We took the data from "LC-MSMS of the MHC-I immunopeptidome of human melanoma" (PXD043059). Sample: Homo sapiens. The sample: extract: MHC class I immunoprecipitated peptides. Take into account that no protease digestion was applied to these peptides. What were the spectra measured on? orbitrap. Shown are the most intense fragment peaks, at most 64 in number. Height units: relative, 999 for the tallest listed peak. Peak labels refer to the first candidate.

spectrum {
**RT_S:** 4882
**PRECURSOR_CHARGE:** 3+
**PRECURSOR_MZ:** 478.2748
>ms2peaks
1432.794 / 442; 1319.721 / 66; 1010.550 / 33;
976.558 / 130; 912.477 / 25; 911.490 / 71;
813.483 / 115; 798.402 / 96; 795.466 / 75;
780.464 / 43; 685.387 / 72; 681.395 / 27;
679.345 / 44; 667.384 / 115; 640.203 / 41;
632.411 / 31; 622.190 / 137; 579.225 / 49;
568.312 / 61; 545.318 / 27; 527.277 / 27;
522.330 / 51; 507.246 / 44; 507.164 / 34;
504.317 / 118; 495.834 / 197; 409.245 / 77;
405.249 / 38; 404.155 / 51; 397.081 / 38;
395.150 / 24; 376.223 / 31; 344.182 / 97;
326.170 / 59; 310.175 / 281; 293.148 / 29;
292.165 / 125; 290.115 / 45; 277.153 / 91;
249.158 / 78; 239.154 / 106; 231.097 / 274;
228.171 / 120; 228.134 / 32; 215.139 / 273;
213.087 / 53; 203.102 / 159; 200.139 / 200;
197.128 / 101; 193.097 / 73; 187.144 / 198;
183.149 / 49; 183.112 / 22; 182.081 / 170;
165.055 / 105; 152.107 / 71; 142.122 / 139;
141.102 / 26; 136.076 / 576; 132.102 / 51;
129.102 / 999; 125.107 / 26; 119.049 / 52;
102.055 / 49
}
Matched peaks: {"y(1)": 182.08, "y(2)": 310.18, "y(3)": 409.25, "y(4)": 522.33, "y(5)": 685.39, "y(6)": 813.48, "y(7)": 976.56, "y(8)^2": 545.32, "y(10)": 1319.72, "b(2)": 215.14, "b(3)": 344.18, "b(7)": 911.49, "y(2)-H2O": 292.17, "y(2)-NH3": 293.15, "y(4)-H2O": 504.32, "b(2)-H2O": 197.13, "b(3)-H2O": 326.17, "a(2)": 187.14, "int YIV": 376.22, "int IYK": 405.25, "int TEIY": 507.25, "int IYKY": 568.31, "Imm-E": 102.06, "Imm-Y": 136.08}
Hits:
1. LTEIYKYIVKY (confidence 0.99)
Modified residues: none; Monoisotopic mass: 1431.8014 Da; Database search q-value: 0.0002; Protein's organism: Homo sapiens; Precursor neutral mass: 1431.803 Da; Order not fixed by the main ion series: none